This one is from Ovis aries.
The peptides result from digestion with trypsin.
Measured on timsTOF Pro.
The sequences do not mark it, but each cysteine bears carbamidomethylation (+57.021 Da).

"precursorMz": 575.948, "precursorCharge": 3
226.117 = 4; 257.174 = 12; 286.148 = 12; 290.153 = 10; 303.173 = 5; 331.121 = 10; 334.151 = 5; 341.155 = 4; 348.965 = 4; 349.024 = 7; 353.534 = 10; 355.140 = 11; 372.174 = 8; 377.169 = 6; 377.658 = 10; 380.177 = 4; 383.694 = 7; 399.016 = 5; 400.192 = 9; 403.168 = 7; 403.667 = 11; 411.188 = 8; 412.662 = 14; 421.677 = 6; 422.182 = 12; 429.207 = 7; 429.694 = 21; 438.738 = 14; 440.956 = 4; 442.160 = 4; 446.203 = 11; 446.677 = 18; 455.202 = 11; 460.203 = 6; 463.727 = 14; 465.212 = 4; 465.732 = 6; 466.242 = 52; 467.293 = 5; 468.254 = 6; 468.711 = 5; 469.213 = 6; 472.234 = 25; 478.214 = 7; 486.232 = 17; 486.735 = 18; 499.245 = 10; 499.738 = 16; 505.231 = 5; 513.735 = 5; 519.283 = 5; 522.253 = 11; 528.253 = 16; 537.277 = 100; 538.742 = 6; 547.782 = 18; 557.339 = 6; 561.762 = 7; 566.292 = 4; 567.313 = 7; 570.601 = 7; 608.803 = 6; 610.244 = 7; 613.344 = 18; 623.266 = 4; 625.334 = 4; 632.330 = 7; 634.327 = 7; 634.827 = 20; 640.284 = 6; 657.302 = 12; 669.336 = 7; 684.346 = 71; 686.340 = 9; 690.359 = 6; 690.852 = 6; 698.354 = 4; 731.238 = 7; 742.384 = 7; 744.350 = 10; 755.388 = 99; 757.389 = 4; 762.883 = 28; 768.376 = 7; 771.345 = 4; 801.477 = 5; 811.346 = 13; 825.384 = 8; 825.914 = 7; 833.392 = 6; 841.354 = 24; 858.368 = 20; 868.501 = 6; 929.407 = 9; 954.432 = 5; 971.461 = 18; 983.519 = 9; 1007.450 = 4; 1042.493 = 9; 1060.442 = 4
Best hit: SNEQRQDIAFAYQR (high)
Modifications: none
Elemental formula: C73H112N24O25
Theoretical neutral mass: 1724.8230 Da
Matched intensity: 47%
Cleavages seen: 10 of 13
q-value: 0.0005
Protein match: Annexin A2 (ANXA2, A2SW69)
Measured neutral mass: 1724.822 Da
Order not fixed by the main ion series: S1-N2, R5-Q6, Q13-R14
Annotated peaks: y4 = 537.277; y6 = 755.388; y5 = 684.346; y3 = 466.242; y12(2+) = 762.883; b7-NH3 = 841.354; b7(2+) = 429.694; b7 = 858.368; b8(2+) 13C = 486.735; b8 = 971.461; b8(2+) = 486.232; int NEQR = 528.253; y2-NH3 = 286.148; b3 = 331.121; b9 = 1042.493; int RQD = 400.192; b6(2+) = 372.174; y10(2+) = 634.327; y2 = 303.173; b8-NH3 = 954.432; y10-H2O(2+) = 625.334; b4-NH3 = 442.160; y11(2+) = 698.354